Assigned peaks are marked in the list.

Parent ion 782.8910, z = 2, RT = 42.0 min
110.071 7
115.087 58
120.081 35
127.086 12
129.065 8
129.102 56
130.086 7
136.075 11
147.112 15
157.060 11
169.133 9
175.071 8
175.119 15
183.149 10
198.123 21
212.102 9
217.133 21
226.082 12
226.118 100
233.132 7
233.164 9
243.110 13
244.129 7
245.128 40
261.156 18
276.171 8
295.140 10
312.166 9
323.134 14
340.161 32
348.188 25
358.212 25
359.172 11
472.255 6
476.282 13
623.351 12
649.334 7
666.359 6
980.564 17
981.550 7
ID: unidentified
Observed mass: 1563.767 Da

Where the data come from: The protease here was trypsin. Peptides were fragmented with HCD.